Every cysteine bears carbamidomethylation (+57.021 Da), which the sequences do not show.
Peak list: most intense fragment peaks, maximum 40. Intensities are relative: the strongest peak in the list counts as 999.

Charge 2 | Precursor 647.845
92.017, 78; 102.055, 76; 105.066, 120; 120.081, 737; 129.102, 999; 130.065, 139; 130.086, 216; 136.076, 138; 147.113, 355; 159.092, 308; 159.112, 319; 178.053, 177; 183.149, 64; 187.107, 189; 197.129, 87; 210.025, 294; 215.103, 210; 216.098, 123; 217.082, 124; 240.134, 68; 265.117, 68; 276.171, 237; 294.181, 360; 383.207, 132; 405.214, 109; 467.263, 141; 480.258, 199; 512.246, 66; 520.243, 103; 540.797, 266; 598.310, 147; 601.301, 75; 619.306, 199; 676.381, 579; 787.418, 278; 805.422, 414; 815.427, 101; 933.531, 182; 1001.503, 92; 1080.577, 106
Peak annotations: 147.113 (y1+ +K); 294.181 (y2+ +F); 480.258 (y3+ +W); 676.381 (y5+ +PV); 805.422 (y6+ +E); 467.263 (y7++ +K); 1080.577 (y8+ +F); 540.797 (y8++); 598.310 (y9++ +D); 215.103 (b2+ +VD); 619.306 (b5+ +FKE); 815.427 (b7+ +PV); 1001.503 (b8+ +W); 129.102 (y1-H2O+); 130.086 (y1-NH3+); 276.171 (y2-H2O+); 787.418 (y6-H2O+); 601.301 (b5-H2O+); 187.107 (a2+); 197.129 (internal-PV); 383.207 (internal-PVW); 405.214 (internal-FKE); 512.246 (internal-EPVW); 520.243 (internal-DFKE); 102.055 (imm E); 120.081 (imm F); 159.092 (imm W)
Proposed peptide: VDFKEPVWFK
Confidence in the match: very high, 99%
Molecular formula: C65H91N13O15 | Monoisotopic mass: 1293.6758 Da | Backbone bonds with an ion: 8 of 9 | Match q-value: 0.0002 | Order taken from the database: P6-V7

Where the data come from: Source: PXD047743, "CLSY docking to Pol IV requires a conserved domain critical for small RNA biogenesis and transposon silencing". Taxon: Arabidopsis thaliana. Recorded for this sample: material: flowers, immunoprecipitated. The peptides come from proteins digested with trypsin. The data come from Q Exactive.